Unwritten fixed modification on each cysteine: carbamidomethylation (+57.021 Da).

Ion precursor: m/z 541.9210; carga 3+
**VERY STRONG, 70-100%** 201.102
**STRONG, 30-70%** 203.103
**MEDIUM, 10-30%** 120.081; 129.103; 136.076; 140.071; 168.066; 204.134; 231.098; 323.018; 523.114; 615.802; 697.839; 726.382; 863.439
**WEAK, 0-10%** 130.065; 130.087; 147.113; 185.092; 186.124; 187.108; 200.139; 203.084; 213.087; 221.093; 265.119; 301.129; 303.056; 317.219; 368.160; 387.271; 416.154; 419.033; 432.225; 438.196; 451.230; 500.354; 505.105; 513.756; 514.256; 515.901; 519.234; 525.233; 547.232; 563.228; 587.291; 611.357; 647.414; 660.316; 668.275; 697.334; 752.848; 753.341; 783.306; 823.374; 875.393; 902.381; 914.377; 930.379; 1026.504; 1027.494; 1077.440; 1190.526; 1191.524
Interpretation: TEYGFYHDFFLGK
Reliability: 0.99
Theoretical neutral mass: 1622.7405 Da | Backbone bonds with an ion: 10 of 12 | From protein: Threonine--tRNA ligase, mitochondrial (TARS2, Q9BW92) | Protein's organism: Homo sapiens | Order not shown by the fragments: T1-E2
Interpreted peaks:
147.11 → y1+
204.13 → y2+
317.22 → y3+
611.36 → y5+
726.38 → y6+
863.44 → y7+
432.23 → y7++
1026.50 → y8+
513.76 → y8++
587.29 → y9++
615.80 → y10++
697.33 → y11++
231.10 → b2+
129.10 → y1-H2O+
130.09 → y1-NH3+
186.12 → y2-H2O+
187.11 → y2-NH3+
752.85 → y12-H2O++
753.34 → y12-NH3++
213.09 → b2-H2O+
203.10 → a2+
221.09 → internal YG
301.13 → internal YH
368.16 → internal YGF
416.15 → internal YHD
547.23 → internal HDFF
563.23 → internal FYHD
120.08 → Imm-F
136.08 → Imm-Y
514.26 → y8++ M+1
697.84 → y11++ M+1

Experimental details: Taxonomy: Homo sapiens. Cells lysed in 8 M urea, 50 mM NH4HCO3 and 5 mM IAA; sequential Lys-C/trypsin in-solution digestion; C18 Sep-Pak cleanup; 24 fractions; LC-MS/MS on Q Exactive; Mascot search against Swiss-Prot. The sample: run type: fraction series; strain: Hep3B; material: cells; health: hepatocellular carcinoma; method: Q Exactive, data-dependent LC-MS/MS; fraction: fraction 11. For these spectra the fragmentation method was HCD.